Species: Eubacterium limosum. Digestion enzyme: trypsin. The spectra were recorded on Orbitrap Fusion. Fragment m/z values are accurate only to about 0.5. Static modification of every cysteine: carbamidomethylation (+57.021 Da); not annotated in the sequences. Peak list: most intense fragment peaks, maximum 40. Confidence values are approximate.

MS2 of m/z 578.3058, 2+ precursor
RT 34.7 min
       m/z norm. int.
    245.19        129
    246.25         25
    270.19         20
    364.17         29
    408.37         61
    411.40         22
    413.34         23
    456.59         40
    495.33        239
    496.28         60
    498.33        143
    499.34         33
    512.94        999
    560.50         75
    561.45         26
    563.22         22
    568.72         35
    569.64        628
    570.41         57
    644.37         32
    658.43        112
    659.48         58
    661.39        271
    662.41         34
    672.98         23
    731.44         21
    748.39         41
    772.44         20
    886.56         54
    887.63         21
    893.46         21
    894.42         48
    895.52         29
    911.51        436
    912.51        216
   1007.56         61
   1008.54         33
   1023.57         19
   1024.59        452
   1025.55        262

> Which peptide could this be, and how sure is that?
AVVNNYSYLL
Chance of being right: 0.99

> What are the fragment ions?
ion	m/z
p-H2O 2+	569.64
b9	1024.59
b8	911.51
b6	661.39
b9 13C	1025.55
y4	495.33
b8 13C	912.51
b5	498.33
y2	245.19
y5	658.43
b9-NH3	1007.56
y3	408.37
y4 13C	496.28
y5 13C	659.48
y7	886.56
b8-NH3	894.42
b7	748.39
b6 13C	662.41
b9-NH3 13C	1008.54
b5 13C	499.34
b6-NH3	644.37
b8-NH3 13C	895.52
y7 13C	887.63
b8-H2O	893.46
b7-NH3	731.44
b3	270.19
y6	772.44